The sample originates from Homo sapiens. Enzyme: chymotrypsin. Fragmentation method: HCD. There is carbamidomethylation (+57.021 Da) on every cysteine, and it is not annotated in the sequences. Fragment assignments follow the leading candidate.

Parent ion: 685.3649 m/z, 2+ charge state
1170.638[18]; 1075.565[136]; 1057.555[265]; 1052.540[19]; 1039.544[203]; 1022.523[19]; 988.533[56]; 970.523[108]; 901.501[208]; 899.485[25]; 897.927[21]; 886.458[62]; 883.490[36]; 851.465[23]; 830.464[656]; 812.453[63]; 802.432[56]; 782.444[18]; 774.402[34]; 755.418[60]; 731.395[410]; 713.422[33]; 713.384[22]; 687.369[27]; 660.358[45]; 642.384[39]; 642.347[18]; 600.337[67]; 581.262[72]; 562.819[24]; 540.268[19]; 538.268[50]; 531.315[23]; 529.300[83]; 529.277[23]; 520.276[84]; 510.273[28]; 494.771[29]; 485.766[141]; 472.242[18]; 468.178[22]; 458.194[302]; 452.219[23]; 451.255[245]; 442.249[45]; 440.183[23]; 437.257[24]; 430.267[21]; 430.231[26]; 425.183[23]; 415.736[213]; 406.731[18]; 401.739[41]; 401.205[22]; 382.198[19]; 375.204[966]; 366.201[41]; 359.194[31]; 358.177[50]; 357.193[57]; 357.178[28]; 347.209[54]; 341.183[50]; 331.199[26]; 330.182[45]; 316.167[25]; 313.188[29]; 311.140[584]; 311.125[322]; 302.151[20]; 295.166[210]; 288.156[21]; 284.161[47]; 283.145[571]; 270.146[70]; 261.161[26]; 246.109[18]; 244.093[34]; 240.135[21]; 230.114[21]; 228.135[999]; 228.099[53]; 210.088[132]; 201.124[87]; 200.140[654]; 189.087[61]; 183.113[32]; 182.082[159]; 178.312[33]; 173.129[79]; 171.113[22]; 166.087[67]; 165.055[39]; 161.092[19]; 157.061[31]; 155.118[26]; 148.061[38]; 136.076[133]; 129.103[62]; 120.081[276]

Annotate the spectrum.
182.082  y1 +Y
295.166  y2 +L
382.198  y3 +S
540.268  y5 +AS
189.087  b2 +ST
430.267  b4 +IK
531.315  b5 +T
660.358  b6 +E
731.395  b7 +A
366.201  b7++
830.464  b8 +V
415.736  b8++
901.501  b9 +A
451.255  b9++
988.533  b10 +S
494.771  b10++
1075.565  b11 +S
284.161  b3-H2O
642.347  b6-H2O
713.384  b7-H2O
357.193  b7-H2O++
812.453  b8-H2O
406.731  b8-H2O++
883.490  b9-H2O
442.249  b9-H2O++
970.523  b10-H2O
485.766  b10-H2O++
1057.555  b11-H2O
529.277  b11-H2O++
1170.638  b12-H2O
161.092  a2
228.099  int. ASS-H2O
246.109  int. ASS
270.146  int. SSL-H2O
288.156  int. SSL
341.183  int. KTE-H2O
359.194  int. KTE
401.205  int. TEAV
430.231  int. KTEA
136.076  Y immonium

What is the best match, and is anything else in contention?
STIKTEAVASSLY (0.99)

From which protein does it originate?
Beta-galactosidase (GLB1, P16278), residues 282 to 294.

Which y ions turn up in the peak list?
y1, y2, y3 and y5.

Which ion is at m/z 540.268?
m/z 540.268 is labelled y5, which refers to the last 5 residues (ASSLY), charge 1+.

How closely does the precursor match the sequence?
Since the calculated m/z is 685.3641, the error works out to +1.2 ppm.